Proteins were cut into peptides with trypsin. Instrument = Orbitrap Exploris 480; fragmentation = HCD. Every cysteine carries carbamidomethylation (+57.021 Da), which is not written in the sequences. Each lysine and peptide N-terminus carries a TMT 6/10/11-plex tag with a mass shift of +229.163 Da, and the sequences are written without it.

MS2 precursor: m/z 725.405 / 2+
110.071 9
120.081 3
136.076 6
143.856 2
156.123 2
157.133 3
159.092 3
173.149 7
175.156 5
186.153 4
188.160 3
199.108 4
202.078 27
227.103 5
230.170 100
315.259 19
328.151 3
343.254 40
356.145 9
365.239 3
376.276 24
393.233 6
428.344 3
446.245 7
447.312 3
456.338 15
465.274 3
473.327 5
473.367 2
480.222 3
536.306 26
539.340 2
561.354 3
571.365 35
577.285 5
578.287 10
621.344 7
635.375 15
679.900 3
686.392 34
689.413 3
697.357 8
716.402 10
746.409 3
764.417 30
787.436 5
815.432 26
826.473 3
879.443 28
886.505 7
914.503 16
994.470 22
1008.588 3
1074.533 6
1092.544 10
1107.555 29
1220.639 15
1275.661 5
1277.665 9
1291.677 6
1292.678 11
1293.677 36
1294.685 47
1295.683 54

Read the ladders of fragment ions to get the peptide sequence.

Precursor (2+) at m/z 725.405: neutral mass 1448.795 Da.

y ladder, starting at 19.018 for water plus a proton, read from the C-terminus:
y1 376.276: +357.258 = K(+229.16)
y2 536.306: +160.030 = C(+57.02)
y3 635.375: +99.069 = V
y4 764.417: +129.042 = E
y5 879.443: +115.026 = D
y6 994.470: +115.027 = D
y7 1107.555: +113.085 = L/I
Gap between the last y ion and the whole peptide (MH+): 342.25 = L/I with the terminal +229.16

b ladder, starting at 1.007 for a proton, read from the N-terminus:
b1 343.254: +342.247 = L/I with the terminal +229.16
b2 456.338: +113.084 = L/I
b3 571.365: +115.027 = D
b4 686.392: +115.027 = D
b5 815.432: +129.040 = E
b6 914.503: +99.071 = V
b7 1074.533: +160.030 = C(+57.02)
How far from the last b ion to MH+ minus water? 357.26 = K(+229.16)

Spectrum assigned to LLDDEVCK (calc. 1448.795 Da). The masses do not tell L from I, so that choice is not read from the ladders.

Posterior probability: 99%
Fragment ions: 230.170 intact tag; 315.259 a1; 343.254 b1; 376.276 y1; 428.344 a2; 456.338 b2; 536.306 y2; 571.365 b3; 635.375 y3; 686.392 b4; 716.402 parent-H2O++; 746.409 y4-H2O; 764.417 y4; 787.436 a5; 815.432 b5; 879.443 y5; 886.505 a6; 914.503 b6; 994.470 y6; 1074.533 b7; 1107.555 y7